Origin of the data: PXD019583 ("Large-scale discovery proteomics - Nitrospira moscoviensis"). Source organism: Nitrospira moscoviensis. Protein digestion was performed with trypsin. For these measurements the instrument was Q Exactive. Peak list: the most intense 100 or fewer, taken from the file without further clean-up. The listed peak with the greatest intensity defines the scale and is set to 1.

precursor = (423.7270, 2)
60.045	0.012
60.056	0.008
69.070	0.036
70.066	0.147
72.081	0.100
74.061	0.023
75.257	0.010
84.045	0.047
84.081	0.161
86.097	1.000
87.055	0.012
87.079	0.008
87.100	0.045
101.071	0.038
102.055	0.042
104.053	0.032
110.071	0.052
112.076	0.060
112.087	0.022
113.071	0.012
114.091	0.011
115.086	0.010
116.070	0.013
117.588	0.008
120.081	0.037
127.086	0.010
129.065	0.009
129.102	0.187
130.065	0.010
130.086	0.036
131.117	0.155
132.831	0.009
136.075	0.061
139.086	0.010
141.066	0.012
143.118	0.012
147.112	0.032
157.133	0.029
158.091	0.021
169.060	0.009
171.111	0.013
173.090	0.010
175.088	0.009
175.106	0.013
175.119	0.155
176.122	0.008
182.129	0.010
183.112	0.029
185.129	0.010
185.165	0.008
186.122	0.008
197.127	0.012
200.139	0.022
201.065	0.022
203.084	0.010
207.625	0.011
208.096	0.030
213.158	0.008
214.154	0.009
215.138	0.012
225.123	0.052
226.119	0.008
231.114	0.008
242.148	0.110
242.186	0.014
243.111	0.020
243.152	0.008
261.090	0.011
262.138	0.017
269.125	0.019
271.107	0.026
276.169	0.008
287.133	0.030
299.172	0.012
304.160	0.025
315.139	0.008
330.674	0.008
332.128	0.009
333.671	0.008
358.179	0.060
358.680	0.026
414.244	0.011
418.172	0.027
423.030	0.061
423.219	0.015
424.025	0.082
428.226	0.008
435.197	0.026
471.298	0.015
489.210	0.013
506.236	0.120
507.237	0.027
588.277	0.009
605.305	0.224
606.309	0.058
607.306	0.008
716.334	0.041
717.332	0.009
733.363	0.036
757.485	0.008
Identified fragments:
175.12  y1
304.16  y2
435.20  y3
506.24  y4
605.31  y5
733.36  y6
242.15  b2
158.09  y1-NH3
287.13  y2-NH3
418.17  y3-NH3
489.21  y4-NH3
588.28  y5-NH3
716.33  y6-NH3
358.18  y6-H2O++
225.12  b2-NH3
214.15  a2
143.12  int VA-CO
171.11  int VA
175.09  int AM-CO
203.08  int AM
261.09  int ME
299.17  int QVA
332.13  int AME
72.08  imm(V)
84.05  imm(E-H2O)
86.10  imm(L/I)
101.07  imm(Q)
102.06  imm(E)
104.05  imm(M)
112.09  imm(R-NH3)
87.10  imm(L/I) 13C
176.12  y1 13C
243.15  b2 13C
358.68  y6-H2O++ 13C
507.24  y4 13C
606.31  y5 13C
717.33  y6-NH3 13C
Sequence: IQVAMER
Certainty: 0.99
Mods: none | Formula: C35H63N11O11S | Error: -4.1 ppm | Intensity explained: 59% | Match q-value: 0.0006 | Source protein: Ferredoxin--NAD(+) reductase (NITMOv2_1384, A0A0K2GA10) | Taxon: Nitrospira moscoviensis | Stretches of unproven order: none